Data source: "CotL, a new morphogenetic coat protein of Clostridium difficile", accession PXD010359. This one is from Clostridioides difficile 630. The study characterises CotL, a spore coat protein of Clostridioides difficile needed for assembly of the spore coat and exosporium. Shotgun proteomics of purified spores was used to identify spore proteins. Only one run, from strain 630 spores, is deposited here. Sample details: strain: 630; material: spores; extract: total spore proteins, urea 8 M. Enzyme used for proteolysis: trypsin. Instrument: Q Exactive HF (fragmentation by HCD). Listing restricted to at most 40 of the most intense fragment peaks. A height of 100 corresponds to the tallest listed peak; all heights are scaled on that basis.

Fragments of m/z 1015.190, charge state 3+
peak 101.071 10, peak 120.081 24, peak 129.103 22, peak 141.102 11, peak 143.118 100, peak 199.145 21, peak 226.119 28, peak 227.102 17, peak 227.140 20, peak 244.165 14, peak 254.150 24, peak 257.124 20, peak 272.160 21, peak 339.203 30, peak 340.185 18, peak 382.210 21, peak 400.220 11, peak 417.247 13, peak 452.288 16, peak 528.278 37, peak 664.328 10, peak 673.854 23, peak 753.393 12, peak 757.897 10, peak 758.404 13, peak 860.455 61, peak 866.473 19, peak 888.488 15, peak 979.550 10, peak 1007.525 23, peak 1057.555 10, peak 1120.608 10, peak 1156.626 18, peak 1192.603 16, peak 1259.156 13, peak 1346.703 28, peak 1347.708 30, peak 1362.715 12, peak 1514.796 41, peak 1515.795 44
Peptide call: [+57.0215]-LTQQPQIISFAGGMPAPELFPVEEMKK
Assignment confidence: 0.75
Observed mass: 3042.548 Da
Labelled peaks: Q immonium at 101.071, F immonium at 120.081, y1-H2O at 129.103, a1 at 143.118, int QP at 226.119, int PE at 227.102, a2 at 244.165, b2-H2O at 254.150, int QQ at 257.124, b2 at 272.160, int PQI at 339.203, int PEL at 340.185, b3 at 400.220, int PQII at 452.288, b4 at 528.278, y5 at 664.328, y11(2+) at 673.854, b6 at 753.393, y13(2+) at 757.897, y13(2+) iso1 at 758.404, y7 at 860.455, b7 at 866.473, b8 at 979.550, y8 at 1007.525, y9 at 1120.608, y11 at 1346.703, y11 iso1 at 1347.708, y13 at 1514.796, y13 iso1 at 1515.795